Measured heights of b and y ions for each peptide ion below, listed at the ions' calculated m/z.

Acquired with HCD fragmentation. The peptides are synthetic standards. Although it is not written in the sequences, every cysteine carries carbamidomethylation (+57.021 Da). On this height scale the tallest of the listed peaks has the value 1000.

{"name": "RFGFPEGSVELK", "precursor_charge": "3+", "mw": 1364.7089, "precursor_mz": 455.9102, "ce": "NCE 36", "peaks": [[147.1128,170,"y1"],[260.1969,210,"y2"],[304.1768,20,"b2"],[361.1983,350,"b3"],[389.2395,70,"y3"],[429.7320,30,"y8++"],[488.3079,50,"y4"],[508.2667,1000,"b4"],[575.3399,30,"y5"],[632.3614,210,"y6"],[734.3621,30,"b6"],[761.4039,100,"y7"],[858.4567,20,"y8"]]}

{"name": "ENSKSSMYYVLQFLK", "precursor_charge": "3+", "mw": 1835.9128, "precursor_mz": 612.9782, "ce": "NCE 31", "peaks": [[147.1128,170,"y1"],[204.1363,20,"y3++"],[260.1969,120,"y2"],[324.7076,30,"y5++"],[374.2418,120,"y6++"],[407.2653,230,"y3"],[455.7735,30,"y7++"],[459.2198,40,"b4"],[464.1975,20,"b8++"],[535.3239,310,"y4"],[595.2634,20,"b10++"],[648.4079,1000,"y5"],[747.4763,870,"y6"],[764.3243,150,"b7"],[910.5397,660,"y7"],[927.3876,230,"b8"],[1090.4509,140,"b9"],[1189.5194,40,"b10"]]}

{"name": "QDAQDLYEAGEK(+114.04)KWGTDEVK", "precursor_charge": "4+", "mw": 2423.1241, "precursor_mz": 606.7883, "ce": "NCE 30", "peaks": [[147.1128,110,"y1"],[244.0928,90,"b2"],[246.1812,160,"y2"],[315.1299,120,"b3"],[375.2238,70,"y3"],[443.1885,40,"b4"],[445.2297,20,"y10+++"],[487.9159,60,"y12+++"],[490.2508,40,"y4"],[558.2155,340,"b5"],[585.2845,110,"y14+++"],[591.2985,20,"y5"],[602.8196,150,"y9++"],[648.3199,190,"y6"],[667.3409,70,"y10++"],[671.2995,270,"b6"],[695.8517,660,"y11++"],[731.3702,1000,"y12++"],[795.8915,810,"y13++"],[834.3992,240,"y7"],[877.4232,490,"y14++"],[933.9653,40,"y15++"],[962.4942,60,"y8"],[991.4787,60,"y16++"]]}